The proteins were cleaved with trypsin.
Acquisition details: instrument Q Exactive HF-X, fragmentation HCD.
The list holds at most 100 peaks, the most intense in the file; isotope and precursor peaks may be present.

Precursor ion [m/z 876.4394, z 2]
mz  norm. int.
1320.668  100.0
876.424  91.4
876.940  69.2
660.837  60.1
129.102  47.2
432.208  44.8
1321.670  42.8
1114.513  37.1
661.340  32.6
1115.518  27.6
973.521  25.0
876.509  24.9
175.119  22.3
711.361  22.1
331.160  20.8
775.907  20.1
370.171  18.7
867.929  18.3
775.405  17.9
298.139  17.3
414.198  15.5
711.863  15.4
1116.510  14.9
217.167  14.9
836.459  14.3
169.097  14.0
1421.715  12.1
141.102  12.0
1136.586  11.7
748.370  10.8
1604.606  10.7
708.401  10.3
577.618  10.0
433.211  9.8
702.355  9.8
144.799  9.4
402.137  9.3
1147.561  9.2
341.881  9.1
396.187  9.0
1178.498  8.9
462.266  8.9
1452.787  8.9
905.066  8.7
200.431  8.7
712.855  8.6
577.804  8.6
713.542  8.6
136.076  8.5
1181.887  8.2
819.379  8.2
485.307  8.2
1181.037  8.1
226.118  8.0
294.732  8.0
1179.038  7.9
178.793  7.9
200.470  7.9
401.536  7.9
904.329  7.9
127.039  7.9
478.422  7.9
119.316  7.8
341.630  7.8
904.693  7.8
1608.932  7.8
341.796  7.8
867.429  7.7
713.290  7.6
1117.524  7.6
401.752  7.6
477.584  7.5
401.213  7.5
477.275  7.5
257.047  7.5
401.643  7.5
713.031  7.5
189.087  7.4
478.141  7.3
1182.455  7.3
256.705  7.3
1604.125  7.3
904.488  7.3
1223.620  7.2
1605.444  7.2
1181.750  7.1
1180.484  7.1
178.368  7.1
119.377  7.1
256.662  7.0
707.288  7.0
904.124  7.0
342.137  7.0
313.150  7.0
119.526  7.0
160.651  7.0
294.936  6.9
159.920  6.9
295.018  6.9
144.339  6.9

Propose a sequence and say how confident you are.
SDKTPSYHQFVSSLR
How sure: almost certain

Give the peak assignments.
  1320.668 y11
  660.837 y11 2+
  432.208 b4
  1321.670 y11 13C
  661.340 y11 2+ 13C
  973.521 y8
  175.119 y1
  711.361 y12 2+
  331.160 b3
  775.907 y13 2+ 13C
  867.929 precursor-NH3 2+
  775.405 y13 2+
  414.198 b4-H2O
  711.863 y12 2+ 13C
  836.459 y7
  1421.715 y12
  1136.586 y9
  708.401 y6
  433.211 b4 13C
  702.355 y12-H2O 2+
  462.266 y4
  136.076 imm. Y
  867.429 precursor-H2O 2+
  1223.620 y10
  313.150 b3-H2O

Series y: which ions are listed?
y1, y4, y6, y7, y8, y9, y10, y11, y12 and y13.

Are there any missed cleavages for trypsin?
missed=1; after K3.

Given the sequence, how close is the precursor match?
m/z (calc) = 876.4392; error = +0.2 ppm.